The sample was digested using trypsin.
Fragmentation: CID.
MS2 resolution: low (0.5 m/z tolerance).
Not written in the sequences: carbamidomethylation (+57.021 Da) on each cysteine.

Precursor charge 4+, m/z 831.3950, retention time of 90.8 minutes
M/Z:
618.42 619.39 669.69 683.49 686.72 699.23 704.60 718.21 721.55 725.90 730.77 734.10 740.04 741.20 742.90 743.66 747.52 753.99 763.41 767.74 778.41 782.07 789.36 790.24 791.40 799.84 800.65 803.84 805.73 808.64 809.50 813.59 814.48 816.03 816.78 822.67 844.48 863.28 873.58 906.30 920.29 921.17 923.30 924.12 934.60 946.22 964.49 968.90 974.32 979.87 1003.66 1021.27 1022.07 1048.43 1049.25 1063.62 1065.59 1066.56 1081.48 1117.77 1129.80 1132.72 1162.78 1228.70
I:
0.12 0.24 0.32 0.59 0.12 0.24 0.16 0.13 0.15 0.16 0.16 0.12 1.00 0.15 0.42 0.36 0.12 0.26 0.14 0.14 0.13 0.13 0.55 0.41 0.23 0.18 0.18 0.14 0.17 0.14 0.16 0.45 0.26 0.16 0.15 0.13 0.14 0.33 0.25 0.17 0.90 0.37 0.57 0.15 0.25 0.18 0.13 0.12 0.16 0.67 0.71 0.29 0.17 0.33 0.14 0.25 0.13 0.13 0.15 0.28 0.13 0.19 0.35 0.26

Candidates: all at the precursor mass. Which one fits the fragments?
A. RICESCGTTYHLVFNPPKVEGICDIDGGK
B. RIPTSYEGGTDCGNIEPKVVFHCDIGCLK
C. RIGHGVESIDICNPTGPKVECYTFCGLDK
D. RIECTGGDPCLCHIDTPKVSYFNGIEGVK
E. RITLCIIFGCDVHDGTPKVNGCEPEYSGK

A, peptide RICESCGTTYHLVFNPPKVEGICDIDGGK. b and y ions matched: 24 for A, 9 for B, 9 for C, 5 for D and 2 for E.

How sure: very strong
Assignments: 618.42 is a5, 683.49 is b11++, 740.04 is b12++, 742.90 is y14++, 863.28 is b14++, 873.58 is y16++, 920.29 is b15++, 923.30 is y17++, 934.60 is y9, 964.49 is b8, 979.87 is y18++, 1048.43 is y19++, 1063.62 is y10, 1065.59 is b9, 1129.80 is y20++, 1162.78 is y11, 1228.70 is b10